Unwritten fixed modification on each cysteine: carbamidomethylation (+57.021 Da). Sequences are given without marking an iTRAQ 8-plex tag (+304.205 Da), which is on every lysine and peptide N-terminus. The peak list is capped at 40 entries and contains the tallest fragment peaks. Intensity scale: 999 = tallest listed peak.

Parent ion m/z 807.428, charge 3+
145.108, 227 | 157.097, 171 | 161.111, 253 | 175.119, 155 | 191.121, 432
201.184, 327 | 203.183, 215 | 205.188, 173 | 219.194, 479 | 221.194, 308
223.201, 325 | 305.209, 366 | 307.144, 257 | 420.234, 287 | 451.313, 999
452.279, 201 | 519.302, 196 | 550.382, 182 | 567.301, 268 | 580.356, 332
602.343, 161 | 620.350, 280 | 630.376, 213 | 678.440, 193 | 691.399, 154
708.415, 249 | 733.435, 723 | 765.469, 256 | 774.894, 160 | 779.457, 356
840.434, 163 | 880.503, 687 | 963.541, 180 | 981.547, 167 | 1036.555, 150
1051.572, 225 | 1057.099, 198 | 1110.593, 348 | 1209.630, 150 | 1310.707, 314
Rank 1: DVTLFTETGTGNTAQEK (prob. 0.99)
Formula: C90[13C]14H170N26[15N]2O37 | Calculated monoisotopic mass: 2419.2692 Da | Bonds covered: 13 of 16 | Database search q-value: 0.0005 | From protein: Uncharacterized protein (PHATRDRAFT_44298, B7FTM0) | Location: 1085-1101 | Taxon: Phaeodactylum tricornutum | Measured neutral mass: 2419.262 Da
Peak annotations:
145.108, 227 unknown | 157.097, 171 unknown | 161.111, 253 unknown | 175.119, 155 unknown | 191.121, 432 unknown
201.184, 327 unknown | 203.183, 215 unknown | 205.188, 173 unknown | 219.194, 479 unknown | 221.194, 308 unknown
223.201, 325 unknown | 305.209, 366 intact tag | 307.144, 257 unknown | 420.234, 287 b1 | 451.313, 999 y1
452.279, 201 unknown | 519.302, 196 b2 | 550.382, 182 unknown | 567.301, 268 unknown | 580.356, 332 y2
602.343, 161 b3-H2O | 620.350, 280 b3 | 630.376, 213 unknown | 678.440, 193 unknown | 691.399, 154 y3-NH3
708.415, 249 y3 | 733.435, 723 b4 | 765.469, 256 unknown | 774.894, 160 unknown | 779.457, 356 y4
840.434, 163 unknown | 880.503, 687 b5 | 963.541, 180 b6-H2O | 981.547, 167 b6 | 1036.555, 150 unknown
1051.572, 225 y7 | 1057.099, 198 unknown | 1110.593, 348 b7 | 1209.630, 150 y9 | 1310.707, 314 unknown

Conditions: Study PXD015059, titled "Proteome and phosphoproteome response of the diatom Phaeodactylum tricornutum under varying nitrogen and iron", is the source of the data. The specimen is from Phaeodactylum tricornutum. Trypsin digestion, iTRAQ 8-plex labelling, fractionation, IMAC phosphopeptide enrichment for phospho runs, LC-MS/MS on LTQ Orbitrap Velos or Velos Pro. Sample details: material: cells. The digest was prepared with trypsin. Data acquired on LTQ Orbitrap Velos.